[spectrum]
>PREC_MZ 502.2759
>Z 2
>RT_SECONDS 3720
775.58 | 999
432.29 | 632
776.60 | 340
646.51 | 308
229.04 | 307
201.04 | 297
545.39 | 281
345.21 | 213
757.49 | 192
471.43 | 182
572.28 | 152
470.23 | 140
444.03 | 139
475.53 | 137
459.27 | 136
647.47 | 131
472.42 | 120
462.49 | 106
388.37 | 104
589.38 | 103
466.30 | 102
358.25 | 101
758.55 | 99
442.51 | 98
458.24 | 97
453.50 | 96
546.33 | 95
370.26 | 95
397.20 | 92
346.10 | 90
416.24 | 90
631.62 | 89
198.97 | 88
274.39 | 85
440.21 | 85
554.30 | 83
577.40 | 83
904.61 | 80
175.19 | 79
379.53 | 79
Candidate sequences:
1. VEETLSGLR (near certain)
Modifications: none; Chemical formula: C42H74N12O16; Error: +2.7 ppm; Share of listed intensity explained: 69%; Bond coverage: 7 of 8; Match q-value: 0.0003
What each peak is: y1 = 175.19 | a2 = 201.04 | b2 = 229.04 | y3 = 345.21 | b3 = 358.25 | y7-H2O++ = 379.53 | y7++ = 388.37 | y4 = 432.29 | b4 = 459.27 | y5 = 545.39 | y5 iso1 = 546.33 | b5-H2O = 554.30 | b5 = 572.28 | y6 = 646.51 | y6 iso1 = 647.47 | y7-H2O = 757.49 | y7-H2O iso1 = 758.55 | y7 = 775.58 | y7 iso1 = 776.60 | y8 = 904.61

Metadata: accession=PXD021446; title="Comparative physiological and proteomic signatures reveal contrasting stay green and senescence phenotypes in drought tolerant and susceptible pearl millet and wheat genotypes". Species in the dataset: Triticum aestivum and [Pennisetum] glaucum subsp. monodii. Comparative physiological and proteomic study of drought stress responses in drought-tolerant and susceptible genotypes of pearl millet (843-22B, ICTP8203) and wheat (White Fife, TRI 5630). Roots, leaves and seeds were collected from well-watered control and drought-stressed plants with four biological replicates per condition to define stay-green and senescence proteome signatures. Digestion enzyme: trypsin. Instrument: LTQ Orbitrap Elite; fragmentation: CID. Low-resolution MS/MS; allow 0.5 m/z on fragment masses.